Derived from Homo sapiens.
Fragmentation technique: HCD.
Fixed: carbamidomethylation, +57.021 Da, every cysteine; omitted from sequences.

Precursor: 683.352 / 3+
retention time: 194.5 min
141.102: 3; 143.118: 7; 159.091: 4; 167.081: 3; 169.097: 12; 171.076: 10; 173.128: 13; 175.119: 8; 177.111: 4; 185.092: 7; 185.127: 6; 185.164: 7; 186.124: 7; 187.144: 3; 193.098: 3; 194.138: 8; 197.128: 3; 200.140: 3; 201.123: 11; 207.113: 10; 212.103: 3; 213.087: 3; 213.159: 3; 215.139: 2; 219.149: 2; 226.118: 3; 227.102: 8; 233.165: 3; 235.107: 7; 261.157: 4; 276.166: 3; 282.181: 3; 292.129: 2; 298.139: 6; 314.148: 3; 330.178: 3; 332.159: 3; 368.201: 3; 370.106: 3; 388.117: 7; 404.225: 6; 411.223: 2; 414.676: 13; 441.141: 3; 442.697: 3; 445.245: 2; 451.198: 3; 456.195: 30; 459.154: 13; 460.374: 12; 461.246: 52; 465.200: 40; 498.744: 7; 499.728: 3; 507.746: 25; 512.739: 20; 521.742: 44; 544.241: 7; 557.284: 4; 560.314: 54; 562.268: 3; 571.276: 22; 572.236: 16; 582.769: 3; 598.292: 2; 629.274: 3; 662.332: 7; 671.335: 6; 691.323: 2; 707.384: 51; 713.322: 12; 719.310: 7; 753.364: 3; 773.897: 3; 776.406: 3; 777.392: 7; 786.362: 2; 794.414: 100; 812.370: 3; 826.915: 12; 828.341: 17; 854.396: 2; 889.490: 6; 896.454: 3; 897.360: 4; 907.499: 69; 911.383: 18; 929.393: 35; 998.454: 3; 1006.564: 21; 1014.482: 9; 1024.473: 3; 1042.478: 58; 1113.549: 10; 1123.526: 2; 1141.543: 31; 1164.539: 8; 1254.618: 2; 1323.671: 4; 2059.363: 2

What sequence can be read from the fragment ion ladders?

Precursor m/z = 683.352, charge = 3+, neutral mass = 2047.034 Da.

Start at 19.018 (water plus a proton) and follow the y series from the C-terminus:
y1 175.119: +156.101 = R
y2 276.166: +101.047 = T
y3 404.225: +128.059 = Q
y4 461.246: +57.021 = G
y5 560.314: +99.068 = V
y6 707.384: +147.070 = F
y7 794.414: +87.030 = S
y8 907.499: +113.085 = L/I
y9 1006.564: +99.065 = V
From the last y ion up to MH+: 1041.48 = an unassigned stretch

Stepping through the b ions from the N-terminus, beginning from a proton (1.007):
b2 212.103: +211.096 = a gap that could be N + P
b3 368.201: +156.098 = R
b5 598.292: +230.091 = a gap that could be E + T, or M + V
b6 713.322: +115.030 = D
b7 828.341: +115.019 = D
b8 929.393: +101.052 = T
b9 1042.478: +113.085 = L/I
b10 1141.543: +99.065 = V
b11 1254.618: +113.075 = L/I

These steps get as far as <211.096>R<230.091>DDTLVLSFVGQTR, leaving the gaps open. Read L as L or I.

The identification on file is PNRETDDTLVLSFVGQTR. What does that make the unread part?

211.096: PN, 211.096 by calculation
230.091: ET, 230.090 by calculation
Calculated mass 2047.033 Da; observed 2047.034 Da.

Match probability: 0.99
Ions assigned: {"y7": 794.41, "y8": 907.50, "b9": 1042.48, "y5": 560.31, "y4": 461.25, "y6": 707.38, "b9^2": 521.74, "b8^2": 465.20, "b8": 929.39, "b10": 1141.54, "b8-18^2": 456.20, "b10^2": 571.28, "y9": 1006.56, "b9-18^2": 512.74, "b8-18": 911.38, "b7": 828.34, "b7^2": 414.68, "int. LS-28": 173.13, "b6": 713.32, "int. LS": 201.12, "int. SF-28": 207.11, "a10": 1113.55, "a9": 1014.48, "y1": 175.12, "b12-18^2": 662.33, "int. SF": 235.11, "int. LV-28": 185.16, "y7-17": 777.39, "y8-18": 889.49, "y3": 404.23, "b12^2": 671.34, "y2": 276.17, "b2": 212.10, "int. LV": 213.16, "int. TL-18": 197.13, "b9-18": 1024.47, "b3": 368.20, "int. TL-28": 187.14, "y14^2": 776.41, "b10-18^2": 562.27, "b10-18": 1123.53, "b11": 1254.62, "y8-18^2": 445.25, "int. TL": 215.14, "b5": 598.29}